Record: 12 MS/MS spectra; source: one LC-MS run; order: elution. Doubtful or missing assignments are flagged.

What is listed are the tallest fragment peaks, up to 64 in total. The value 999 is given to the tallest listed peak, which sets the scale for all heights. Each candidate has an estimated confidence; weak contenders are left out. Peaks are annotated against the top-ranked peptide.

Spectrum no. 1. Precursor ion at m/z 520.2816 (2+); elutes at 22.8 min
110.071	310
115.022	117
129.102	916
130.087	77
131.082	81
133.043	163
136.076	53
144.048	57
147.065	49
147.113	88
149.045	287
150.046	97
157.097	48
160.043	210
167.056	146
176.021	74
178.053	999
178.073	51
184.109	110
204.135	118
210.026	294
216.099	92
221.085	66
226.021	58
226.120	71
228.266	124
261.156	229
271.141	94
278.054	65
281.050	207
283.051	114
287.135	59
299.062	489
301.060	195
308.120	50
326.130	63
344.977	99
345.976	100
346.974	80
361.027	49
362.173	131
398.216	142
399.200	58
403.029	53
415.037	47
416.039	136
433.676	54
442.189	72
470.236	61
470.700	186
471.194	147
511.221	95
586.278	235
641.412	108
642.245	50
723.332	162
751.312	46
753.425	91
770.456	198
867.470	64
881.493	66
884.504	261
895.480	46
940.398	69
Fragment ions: 129.102 -> y1-H2O+, 110.071 -> Imm-H, 216.099 -> b2+, 753.425 -> y7+, 147.113 -> y1+, 131.082 -> a1+, 130.087 -> y1-NH3+, 881.493 -> y9+, 470.236 -> y4+, 287.135 -> b3+, 399.200 -> y3+
Rank 1: [+57.0215]-TGAALVAHDK [very weak]
Precursor neutral mass: 1038.549 Da

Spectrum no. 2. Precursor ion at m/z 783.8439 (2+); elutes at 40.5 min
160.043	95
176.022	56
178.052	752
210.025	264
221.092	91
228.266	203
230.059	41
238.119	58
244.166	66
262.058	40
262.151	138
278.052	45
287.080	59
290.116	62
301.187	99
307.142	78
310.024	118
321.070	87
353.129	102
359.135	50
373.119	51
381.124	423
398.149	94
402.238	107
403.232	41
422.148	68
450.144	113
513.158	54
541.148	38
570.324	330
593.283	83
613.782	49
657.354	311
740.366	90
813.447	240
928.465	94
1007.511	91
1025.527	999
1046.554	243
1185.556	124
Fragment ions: 1025.527 -> y11+, 381.124 -> b3+, 570.324 -> y6+, 657.354 -> y7+, 813.447 -> y9+, 1185.556 -> y12+, 402.238 -> y4+, 353.129 -> a3+, 301.187 -> y3+, 928.465 -> y10+, 1007.511 -> y11-H2O+, 221.092 -> b2+, 321.070 -> internal C[+57.0215]C[+57.0215], 593.283 -> y12++, 244.166 -> y2+, 513.158 -> a4+, 373.119 -> internal C[+57.0215]PD, 541.148 -> b4+
Rank 1: YGC[+57.0215]C[+57.0215]PDGVSPATGPK selected as M+1 [very strong]
Mods: carbamidomethylation on C3 and carbamidomethylation on C4 | Precursor neutral mass: 1565.673 Da (M+1 peak) | Order not fixed by the main ion series: Y1-G2, G7-V8, P10-A11, P14-K15

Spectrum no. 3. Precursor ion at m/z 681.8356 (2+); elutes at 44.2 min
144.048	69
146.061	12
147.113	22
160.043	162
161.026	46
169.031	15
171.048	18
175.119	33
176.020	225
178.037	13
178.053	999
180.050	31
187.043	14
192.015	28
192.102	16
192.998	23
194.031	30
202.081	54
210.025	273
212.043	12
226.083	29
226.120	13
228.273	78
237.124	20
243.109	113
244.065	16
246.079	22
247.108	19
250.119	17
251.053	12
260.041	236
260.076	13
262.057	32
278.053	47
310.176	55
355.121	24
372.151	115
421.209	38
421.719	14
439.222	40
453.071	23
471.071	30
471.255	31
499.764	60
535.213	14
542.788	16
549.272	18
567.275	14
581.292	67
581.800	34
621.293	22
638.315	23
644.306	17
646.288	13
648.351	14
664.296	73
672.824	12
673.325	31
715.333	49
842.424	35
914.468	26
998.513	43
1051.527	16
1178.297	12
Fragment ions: 581.292 -> y9++, 499.764 -> y8++, 202.081 -> b2+, 998.513 -> y8+, 842.424 -> y6+, 175.119 -> y1+, 673.325 -> precursor-NH3++, 471.255 -> y7++, 638.315 -> y10++, 549.272 -> y4+, 648.351 -> y5+, 421.719 -> y6++, 672.824 -> precursor-H2O++
Rank 1: SNYGVH[+57.0215]VLC[+57.0215]TR [weak]
Precursor neutral mass: 1361.657 Da

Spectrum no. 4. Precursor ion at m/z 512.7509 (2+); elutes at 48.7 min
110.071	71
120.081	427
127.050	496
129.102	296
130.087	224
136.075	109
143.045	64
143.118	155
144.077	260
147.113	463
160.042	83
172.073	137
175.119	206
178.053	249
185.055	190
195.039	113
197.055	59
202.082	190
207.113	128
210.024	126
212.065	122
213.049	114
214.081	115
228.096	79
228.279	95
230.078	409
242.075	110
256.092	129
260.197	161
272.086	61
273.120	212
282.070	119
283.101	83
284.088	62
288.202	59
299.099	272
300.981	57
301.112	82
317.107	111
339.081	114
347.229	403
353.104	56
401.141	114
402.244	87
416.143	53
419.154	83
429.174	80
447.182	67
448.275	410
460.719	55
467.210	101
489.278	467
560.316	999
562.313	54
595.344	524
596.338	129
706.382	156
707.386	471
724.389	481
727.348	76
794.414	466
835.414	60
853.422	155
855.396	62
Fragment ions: 560.316 -> y5+, 707.386 -> y6+, 489.278 -> y4+, 794.414 -> y7+, 120.081 -> Imm-F, 230.078 -> b2+, 299.099 -> b3-H2O+, 273.120 -> internal ASN, 175.119 -> y1+, 202.082 -> a2+, 212.065 -> b2-H2O+, 213.049 -> b2-NH3+, 317.107 -> b3+, 402.244 -> y3+, 288.202 -> y2+
Rank 1: DNSFASNLR selected as M+1 [very strong]
Mods: none | Precursor neutral mass: 1023.487 Da (M+1 peak) | Order not fixed by the main ion series: D1-N2

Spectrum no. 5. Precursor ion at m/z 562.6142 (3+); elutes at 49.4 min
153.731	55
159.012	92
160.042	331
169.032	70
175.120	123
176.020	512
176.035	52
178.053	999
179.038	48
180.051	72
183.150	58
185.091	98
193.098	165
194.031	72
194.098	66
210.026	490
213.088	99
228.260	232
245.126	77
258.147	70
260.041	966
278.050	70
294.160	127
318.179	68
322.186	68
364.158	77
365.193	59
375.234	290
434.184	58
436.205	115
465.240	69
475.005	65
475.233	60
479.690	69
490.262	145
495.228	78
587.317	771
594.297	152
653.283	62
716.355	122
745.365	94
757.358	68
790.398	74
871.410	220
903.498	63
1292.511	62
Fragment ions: 587.317 -> y5+, 375.234 -> y3+, 871.410 -> b7+, 594.297 -> b5+, 490.262 -> y4+, 294.160 -> y5++, 175.120 -> y1+, 716.355 -> y6+, 436.205 -> b7++, 495.228 -> b4+, 245.126 -> y2-NH3+, 465.240 -> y8++, 757.358 -> b6+, 365.193 -> internal QHV
Rank 1: [+57.0215]-ATQHVYNVEPDLSR [weak] / ATQH[+57.0215]VYNVEPDLSR [very weak]
The peaks do not settle the modification site.
Precursor neutral mass: 1684.821 Da

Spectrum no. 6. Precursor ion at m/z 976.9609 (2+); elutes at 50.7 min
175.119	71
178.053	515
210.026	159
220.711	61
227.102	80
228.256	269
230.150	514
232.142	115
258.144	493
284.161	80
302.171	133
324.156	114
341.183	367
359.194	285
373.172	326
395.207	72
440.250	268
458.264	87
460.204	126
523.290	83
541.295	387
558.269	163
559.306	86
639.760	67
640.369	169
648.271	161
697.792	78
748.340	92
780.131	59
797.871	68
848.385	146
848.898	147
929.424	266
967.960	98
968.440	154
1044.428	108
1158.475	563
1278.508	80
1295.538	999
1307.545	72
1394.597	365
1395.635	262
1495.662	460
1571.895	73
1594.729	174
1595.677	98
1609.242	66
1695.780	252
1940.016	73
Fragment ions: 1295.538 -> y10+, 1158.475 -> y9+, 230.150 -> a2+, 258.144 -> b2+, 1495.662 -> y12+, 541.295 -> b5-H2O+, 341.183 -> b3-H2O+, 1394.597 -> y11+, 359.194 -> b3+, 440.250 -> b4-H2O+, 929.424 -> y7+, 1395.635 -> b12+, 1695.780 -> y14+, 1594.729 -> y13+, 640.369 -> b6-H2O+, 558.269 -> y4+, 648.271 -> y10++, 968.440 -> precursor-NH3++, 848.385 -> y14++, 302.171 -> internal TVT, 232.142 -> y2+, 1044.428 -> y8+, 967.960 -> precursor-H2O++, 748.340 -> y12++, 458.264 -> b4+, 559.306 -> b5+, 1278.508 -> y10-NH3+, 284.161 -> internal TVT-H2O, 395.207 -> y3+, 175.119 -> y1+, 797.871 -> y13++, 639.760 -> y10-NH3++
Rank 1: [+57.0215]-SLTVTVHNDNQEYYGR [moderate]
Precursor neutral mass: 1951.907 Da

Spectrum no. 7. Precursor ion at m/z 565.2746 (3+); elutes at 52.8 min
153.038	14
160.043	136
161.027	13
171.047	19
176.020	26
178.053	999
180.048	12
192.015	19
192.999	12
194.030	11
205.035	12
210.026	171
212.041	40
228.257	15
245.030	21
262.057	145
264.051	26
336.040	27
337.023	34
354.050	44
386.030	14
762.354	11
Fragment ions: 762.354 -> b6+
Rank 1: [+57.0215]-GRFTQDEAEDLVEK [very weak] / GRFTQD[+57.0215]EAEDLVEK [very weak]
The peaks do not settle the modification site.
Precursor neutral mass: 1692.802 Da

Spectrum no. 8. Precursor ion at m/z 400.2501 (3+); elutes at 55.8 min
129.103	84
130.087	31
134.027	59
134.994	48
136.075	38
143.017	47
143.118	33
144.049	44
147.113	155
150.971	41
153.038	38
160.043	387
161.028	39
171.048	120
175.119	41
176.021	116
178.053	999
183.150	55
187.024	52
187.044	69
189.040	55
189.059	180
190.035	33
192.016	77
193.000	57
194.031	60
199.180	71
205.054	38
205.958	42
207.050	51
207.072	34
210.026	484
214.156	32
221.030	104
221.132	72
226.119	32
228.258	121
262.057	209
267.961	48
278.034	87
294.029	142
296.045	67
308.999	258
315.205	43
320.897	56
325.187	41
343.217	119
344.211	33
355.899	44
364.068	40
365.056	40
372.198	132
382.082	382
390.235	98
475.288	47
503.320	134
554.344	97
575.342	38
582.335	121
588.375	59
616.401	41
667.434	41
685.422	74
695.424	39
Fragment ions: 147.113 -> y1+, 503.320 -> y5+, 372.198 -> b3+, 582.335 -> b5+, 390.235 -> y4+, 554.344 -> a5+, 129.103 -> y1-H2O+, 315.205 -> y3-H2O+, 616.401 -> y6+, 695.424 -> b6+, 130.087 -> y1-NH3+
Rank 1: RNTPLLLGSVK selected as M+1 [moderate]
Precursor neutral mass: 1197.728 Da (M+1 peak)

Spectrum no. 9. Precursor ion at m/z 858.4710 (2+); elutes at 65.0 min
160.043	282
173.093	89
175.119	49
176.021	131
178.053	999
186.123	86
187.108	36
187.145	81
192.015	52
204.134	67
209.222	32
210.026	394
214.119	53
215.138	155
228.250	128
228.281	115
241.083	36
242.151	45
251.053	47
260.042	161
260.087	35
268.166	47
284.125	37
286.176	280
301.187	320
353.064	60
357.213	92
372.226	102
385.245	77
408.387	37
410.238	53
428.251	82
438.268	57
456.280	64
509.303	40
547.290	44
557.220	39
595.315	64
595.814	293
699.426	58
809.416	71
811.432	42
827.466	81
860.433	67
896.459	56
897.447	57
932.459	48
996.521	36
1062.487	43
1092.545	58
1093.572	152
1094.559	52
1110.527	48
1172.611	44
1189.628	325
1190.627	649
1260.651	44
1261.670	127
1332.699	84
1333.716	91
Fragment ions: 1189.628 -> y10+, 286.176 -> b3+, 215.138 -> b2+, 186.123 -> y1-H2O+, 187.145 -> a2+, 385.245 -> b4+, 809.416 -> y6+, 204.134 -> y1+, 595.315 -> y10++, 456.280 -> b5+, 438.268 -> b5-H2O+, 896.459 -> y7+, 268.166 -> b3-H2O+, 242.151 -> internal AVA, 1172.611 -> y10-NH3+, 1260.651 -> y11+, 509.303 -> b6-H2O+, 187.108 -> y1-NH3+
Rank 1: TLAVAAPPVSPEEHLK[+57.0215] [weak] / TLAVAAPPVSPEEH[+57.0215]LK [very weak]
The peaks do not settle the modification site.
Precursor neutral mass: 1714.927 Da

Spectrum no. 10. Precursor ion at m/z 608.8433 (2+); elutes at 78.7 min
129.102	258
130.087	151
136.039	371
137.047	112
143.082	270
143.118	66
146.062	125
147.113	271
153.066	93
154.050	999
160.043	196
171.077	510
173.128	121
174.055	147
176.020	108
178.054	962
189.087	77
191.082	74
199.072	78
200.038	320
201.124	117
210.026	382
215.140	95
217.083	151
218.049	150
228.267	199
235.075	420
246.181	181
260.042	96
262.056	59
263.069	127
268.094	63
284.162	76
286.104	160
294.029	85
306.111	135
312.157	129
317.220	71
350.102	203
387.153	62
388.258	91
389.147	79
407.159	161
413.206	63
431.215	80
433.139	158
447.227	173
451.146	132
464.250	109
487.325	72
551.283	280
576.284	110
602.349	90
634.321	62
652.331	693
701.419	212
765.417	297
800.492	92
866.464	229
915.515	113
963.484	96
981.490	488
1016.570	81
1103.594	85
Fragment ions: 147.113 -> y1+, 129.102 -> y1-H2O+, 701.419 -> y7+, 130.087 -> y1-NH3+, 173.128 -> a2+, 201.124 -> b2+, 915.515 -> y9+, 800.492 -> y8+, 388.258 -> y4+, 602.349 -> y6+, 1103.594 -> y11+, 1016.570 -> y10+, 284.162 -> b3-H2O+, 487.325 -> y5+, 317.220 -> y3+
Rank 1: LSTDVVDVAGLK [strong]
Mods: none | Precursor neutral mass: 1215.672 Da | Order not fixed by the main ion series: G10-L11

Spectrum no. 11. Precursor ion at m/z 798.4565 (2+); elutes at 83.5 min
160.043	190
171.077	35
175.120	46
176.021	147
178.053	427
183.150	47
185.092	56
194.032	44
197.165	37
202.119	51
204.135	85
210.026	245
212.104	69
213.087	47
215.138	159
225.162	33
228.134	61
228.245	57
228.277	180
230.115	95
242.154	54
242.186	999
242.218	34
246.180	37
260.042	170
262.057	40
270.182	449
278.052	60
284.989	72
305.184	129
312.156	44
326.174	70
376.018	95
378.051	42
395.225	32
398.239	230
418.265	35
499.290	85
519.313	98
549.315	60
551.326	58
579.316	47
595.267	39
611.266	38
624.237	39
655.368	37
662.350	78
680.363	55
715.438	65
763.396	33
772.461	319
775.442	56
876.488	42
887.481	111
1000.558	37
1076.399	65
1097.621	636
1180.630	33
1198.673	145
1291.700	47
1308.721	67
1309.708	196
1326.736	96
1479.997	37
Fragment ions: 242.186 -> a2+, 1097.621 -> y11+, 270.182 -> b2+, 772.461 -> y8+, 398.239 -> b3+, 1309.708 -> y13-NH3+, 215.138 -> internal TI, 1198.673 -> y12+, 305.184 -> y3+, 887.481 -> y9+, 519.313 -> y5+, 1326.736 -> y13+, 230.115 -> internal QT, 204.135 -> y2+, 499.290 -> b4+, 326.174 -> internal PLD, 212.104 -> internal QT-H2O, 1308.721 -> y13-H2O+, 715.438 -> y7+, 228.134 -> internal VQ, 549.315 -> y11++, 202.119 -> internal QT-CO, 579.316 -> b5-NH3+, 1000.558 -> y10+, 418.265 -> y4+
Rank 1: [+57.0215]-IVQTPLDGPVTITGK [moderate]
Precursor neutral mass: 1594.898 Da

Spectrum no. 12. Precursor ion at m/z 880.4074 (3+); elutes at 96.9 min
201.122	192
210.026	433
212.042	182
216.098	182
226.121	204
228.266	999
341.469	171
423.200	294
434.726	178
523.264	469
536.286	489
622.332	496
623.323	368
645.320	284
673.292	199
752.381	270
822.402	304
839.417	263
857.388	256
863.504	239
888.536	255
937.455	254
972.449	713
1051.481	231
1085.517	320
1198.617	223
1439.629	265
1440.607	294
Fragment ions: 972.449 -> b9+, 622.332 -> y5+, 536.286 -> b5+, 523.264 -> y4+, 623.323 -> b6+, 1085.517 -> b10+, 822.402 -> y7+, 423.200 -> b4+, 752.381 -> b7-H2O+, 839.417 -> b8-H2O+, 937.455 -> y8+, 1051.481 -> y9+, 1198.617 -> b11+, 201.122 -> internal IS
Rank 1: HVDAISFSDILNNC[+57.0215]NDAEVSNFR selected as M+2 [strong] / HVDAISFSDILN[+0.9840]NC[+57.0215]NDAEVSNFR selected as M+1 [very weak] / HVDAISFSDILNN[+0.9840]C[+57.0215]NDAEVSNFR selected as M+1 [very weak]
The 1 Da shift has two readings: isotope or deamidation.
Mods: carbamidomethylation on C14 | Precursor neutral mass: 2638.200 Da (M+2 peak) | Order not fixed by the main ion series: H1-A4, F7-D9, N12-C14, A17-E18, S20-R23

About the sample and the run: The sample material stems from Temnothorax nylanderi. Proteins were digested with trypsin. Measured on Q Exactive HF (HCD).